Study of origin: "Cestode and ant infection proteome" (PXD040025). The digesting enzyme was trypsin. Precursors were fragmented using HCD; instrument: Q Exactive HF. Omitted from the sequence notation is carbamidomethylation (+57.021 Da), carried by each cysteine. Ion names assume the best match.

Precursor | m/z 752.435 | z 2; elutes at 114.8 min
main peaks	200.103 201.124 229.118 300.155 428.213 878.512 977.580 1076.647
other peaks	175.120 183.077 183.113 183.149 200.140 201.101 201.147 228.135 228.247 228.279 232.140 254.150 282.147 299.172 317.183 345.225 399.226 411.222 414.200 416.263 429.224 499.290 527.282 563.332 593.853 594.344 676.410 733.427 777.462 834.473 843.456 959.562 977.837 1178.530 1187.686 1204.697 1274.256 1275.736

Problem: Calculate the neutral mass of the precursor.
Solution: 1502.855 Da [(m/z − 1.00728) × 2].

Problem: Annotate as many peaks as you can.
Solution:
175.120 → y1 +R
232.140 → y2 +G
345.225 → y3 +L
416.263 → y4 +A
563.332 → y5 +F
676.410 → y6 +L
777.462 → y7 +T
878.512 → y8 +T
977.580 → y9 +V
1076.647 → y10 +V
1204.697 → y11 +Q
1275.736 → y12 +A
229.118 → b2 +DI
300.155 → b3 +A
428.213 → b4 +Q
527.282 → b5 +V
959.562 → y9-H2O
1187.686 → y11-NH3
593.853 → y11-H2O++
594.344 → y11-NH3++
282.147 → b3-H2O
201.124 → a2
499.290 → a5
200.103 → int. AQ
200.140 → int. QV-CO
228.135 → int. QV
299.172 → int. AQV

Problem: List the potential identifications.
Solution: DIAQVVTTLFALGR
P(correct): 0.99
Other possibilities: nothing close

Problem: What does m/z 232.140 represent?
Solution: The peak at m/z 232.140 is the ion y2, which here means the last 2 residues (GR), charge 1+.

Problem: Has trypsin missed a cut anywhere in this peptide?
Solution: No.